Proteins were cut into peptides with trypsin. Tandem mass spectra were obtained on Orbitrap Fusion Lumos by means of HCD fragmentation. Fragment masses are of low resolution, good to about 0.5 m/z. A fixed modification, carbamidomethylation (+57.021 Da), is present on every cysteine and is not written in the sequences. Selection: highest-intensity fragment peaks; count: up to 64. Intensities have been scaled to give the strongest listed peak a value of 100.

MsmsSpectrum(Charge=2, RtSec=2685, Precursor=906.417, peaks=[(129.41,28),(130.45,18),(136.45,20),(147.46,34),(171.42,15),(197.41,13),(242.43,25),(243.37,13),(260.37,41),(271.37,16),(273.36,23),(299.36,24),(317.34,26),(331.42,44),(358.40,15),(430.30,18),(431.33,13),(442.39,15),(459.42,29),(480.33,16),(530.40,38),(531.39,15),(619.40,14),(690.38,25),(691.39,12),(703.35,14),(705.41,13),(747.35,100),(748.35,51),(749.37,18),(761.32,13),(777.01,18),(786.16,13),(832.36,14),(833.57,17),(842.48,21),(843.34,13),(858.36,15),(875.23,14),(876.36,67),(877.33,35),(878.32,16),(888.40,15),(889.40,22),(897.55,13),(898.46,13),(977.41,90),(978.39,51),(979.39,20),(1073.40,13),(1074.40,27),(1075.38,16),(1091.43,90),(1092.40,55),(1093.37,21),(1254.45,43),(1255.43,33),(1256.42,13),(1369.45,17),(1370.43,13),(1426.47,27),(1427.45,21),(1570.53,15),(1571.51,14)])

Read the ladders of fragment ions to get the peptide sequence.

With m/z 906.417 and charge 2+, the precursor has a neutral mass of 1810.819 Da.

The y series goes from the C-terminus, and its starting value is water plus a proton (19.018):
y1 147.46: +128.44 = K/Q
y2 260.37: +112.91 = L/I
y3 331.42: +71.05 = A
y4 459.42: +128.00 = K/Q
y5 530.40: +70.98 = A
y6 690.38: +159.98 = C(+57.02)
y7 747.35: +56.97 = G
y8 876.36: +129.01 = E
y9 977.41: +101.05 = T
y10 1091.43: +114.02 = N
y11 1254.45: +163.02 = Y
y12 1369.45: +115.00 = D
y13 1426.47: +57.02 = G
y15 1570.53: +144.06 = possibly G + S
The gap from the last y ion to the whole peptide (MH+) is 241.30, which corresponds to possibly K/Q + L/I

From these steps alone: [241.30 Da][144.06 Da]GDYNTEGCA(K/Q)AL(K/Q). L = Leu or Ile.

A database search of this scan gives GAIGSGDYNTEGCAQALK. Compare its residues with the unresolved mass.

241.30 Da is GAI, whose residues add up to 241.143.
144.06 Da is GS, whose residues add up to 144.053.
The peptide's calculated mass is 1810.816 Da.

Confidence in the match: 99%
Interpreted peaks: 147.46 = y_1; 242.43 = b_3 or y_2-H2O; 260.37 = y_2; 271.37 = a_4; 299.36 = b_4; 331.42 = y_3; 358.40 = a_5; 442.39 = y_4-NH3; 459.42 = y_4; 530.40 = y_5; 531.39 = y_5 iso1; 690.38 = y_6; 691.39 = y_6 iso1; 703.35 = b_8-H2O; 747.35 = y_7; 748.35 = y_7 iso1; 786.16 = y_15 2+; 842.48 = y_16 2+; 876.36 = y_8; 877.33 = y_8 iso1; 897.55 = prec-H2O 2+; 977.41 = y_9; 978.39 = y_9 iso1; 1091.43 = y_10; 1092.40 = y_10 iso1; 1254.45 = y_11; 1255.43 = y_11 iso1; 1369.45 = y_12; 1370.43 = y_12 iso1; 1426.47 = y_13; 1427.45 = y_13 iso1; 1570.53 = y_15; 1571.51 = y_15 iso1